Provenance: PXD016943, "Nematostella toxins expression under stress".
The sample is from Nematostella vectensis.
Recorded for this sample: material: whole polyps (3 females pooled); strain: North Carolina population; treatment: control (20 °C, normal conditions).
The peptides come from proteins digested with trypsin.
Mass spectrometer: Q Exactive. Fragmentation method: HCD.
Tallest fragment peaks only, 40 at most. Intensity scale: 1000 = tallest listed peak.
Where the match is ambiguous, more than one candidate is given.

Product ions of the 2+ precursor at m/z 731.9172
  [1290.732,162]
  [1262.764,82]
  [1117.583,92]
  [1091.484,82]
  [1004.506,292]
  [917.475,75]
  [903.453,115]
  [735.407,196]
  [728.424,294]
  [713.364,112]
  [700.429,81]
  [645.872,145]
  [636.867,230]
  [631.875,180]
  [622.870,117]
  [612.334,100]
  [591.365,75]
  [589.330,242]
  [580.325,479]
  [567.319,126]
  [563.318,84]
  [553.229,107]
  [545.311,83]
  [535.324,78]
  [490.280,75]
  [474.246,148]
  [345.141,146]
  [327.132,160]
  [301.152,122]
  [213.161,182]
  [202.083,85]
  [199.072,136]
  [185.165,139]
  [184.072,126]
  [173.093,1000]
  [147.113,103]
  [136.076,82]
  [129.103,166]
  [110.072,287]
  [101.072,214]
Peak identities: 101.072 -> immonium Q | 110.072 -> immonium H | 173.093 -> y2 | 185.165 -> a2 | 213.161 -> b2 | 490.280 -> b9 2+ | 563.318 -> int(PPGPTI) | 580.325 -> b11-H2O 2+ | 589.330 -> b11 2+ | 591.365 -> b5 | 636.867 -> b12-H2O 2+ | 645.872 -> b12 2+ | 700.429 -> a6 | 728.424 -> b6 | 735.407 -> y8 | 1290.732 -> b12
Peptide call: VILHQHPPGPTIPG
Estimated probability: 85%
Could also be: something unlisted, probability 15%
Monoisotopic mass: 1461.8092 Da; Error: +7.3 ppm; Bonds covered: 6 of 13; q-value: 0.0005; Source protein: Failed axon connections homolog (NEMVEDRAFT_v1g98829, A7RZI7)